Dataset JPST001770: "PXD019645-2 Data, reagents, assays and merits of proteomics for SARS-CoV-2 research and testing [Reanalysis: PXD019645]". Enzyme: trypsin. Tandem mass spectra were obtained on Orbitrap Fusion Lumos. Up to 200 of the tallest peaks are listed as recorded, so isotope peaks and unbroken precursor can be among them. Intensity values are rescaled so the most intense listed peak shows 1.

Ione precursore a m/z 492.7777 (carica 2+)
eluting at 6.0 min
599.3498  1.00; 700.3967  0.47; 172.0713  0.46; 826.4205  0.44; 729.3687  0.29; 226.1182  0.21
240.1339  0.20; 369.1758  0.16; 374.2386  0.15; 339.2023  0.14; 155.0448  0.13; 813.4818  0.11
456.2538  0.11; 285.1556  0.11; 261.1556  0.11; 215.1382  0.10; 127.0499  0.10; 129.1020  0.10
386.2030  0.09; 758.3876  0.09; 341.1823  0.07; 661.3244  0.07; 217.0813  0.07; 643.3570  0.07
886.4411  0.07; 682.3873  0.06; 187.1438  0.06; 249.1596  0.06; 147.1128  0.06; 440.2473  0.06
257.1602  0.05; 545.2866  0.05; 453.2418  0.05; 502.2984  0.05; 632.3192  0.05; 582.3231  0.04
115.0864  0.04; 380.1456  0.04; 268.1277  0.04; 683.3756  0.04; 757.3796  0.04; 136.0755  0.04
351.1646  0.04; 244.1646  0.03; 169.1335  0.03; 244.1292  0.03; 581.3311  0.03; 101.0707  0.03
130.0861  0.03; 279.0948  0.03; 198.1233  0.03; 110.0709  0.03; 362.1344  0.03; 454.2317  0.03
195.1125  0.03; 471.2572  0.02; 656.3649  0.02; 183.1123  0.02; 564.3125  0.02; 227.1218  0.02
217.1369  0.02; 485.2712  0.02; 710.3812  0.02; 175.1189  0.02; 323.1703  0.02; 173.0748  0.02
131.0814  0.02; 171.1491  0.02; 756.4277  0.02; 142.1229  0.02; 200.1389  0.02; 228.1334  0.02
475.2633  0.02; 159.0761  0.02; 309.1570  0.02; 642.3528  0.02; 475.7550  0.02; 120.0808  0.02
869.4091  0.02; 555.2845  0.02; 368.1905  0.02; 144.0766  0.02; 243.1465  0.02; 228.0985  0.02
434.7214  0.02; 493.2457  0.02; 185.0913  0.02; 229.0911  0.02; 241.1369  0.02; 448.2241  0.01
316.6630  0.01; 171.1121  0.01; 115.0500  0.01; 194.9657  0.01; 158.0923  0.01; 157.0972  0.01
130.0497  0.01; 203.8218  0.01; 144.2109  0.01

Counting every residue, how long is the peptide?
Residue count: 9.

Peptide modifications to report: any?
None.

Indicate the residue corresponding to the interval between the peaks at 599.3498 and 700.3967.
The step is 101.0469; threonine (T) has residue mass 101.0477 and matches it.

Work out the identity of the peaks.
147.1128: y1, 261.1556: y2, 374.2386: y3, 502.2984: y4, 599.3498: y5, 700.3967: y6, 813.4818: y7, 172.0713: b2, 285.1556: b3, 386.2030: b4, 129.1020: y1-H2O, 130.0861: y1-NH3, 243.1465: y2-H2O, 244.1292: y2-NH3, 485.2712: y4-NH3, 582.3231: y5-NH3, 682.3873: y6-H2O, 683.3756: y6-NH3, 155.0448: b2-NH3, 268.1277: b3-NH3, 368.1905: b4-H2O, 369.1758: b4-NH3, 144.0766: a2, 257.1602: a3, 187.1438: int IT-CO, 198.1233: int PQ-CO, 200.1389: int NI-CO, 215.1382: int IT, 226.1182: int PQ, 228.1334: int NI, 339.2023: int PQL, 440.2473: int ITPQ, 453.2418: int PQLN, 101.0707: imm. Q, 173.0748: b2 M+1, 227.1218: int PQ M+1

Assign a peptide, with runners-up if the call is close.
GNITPQLNK - 99%

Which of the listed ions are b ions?
b2, b3 and b4.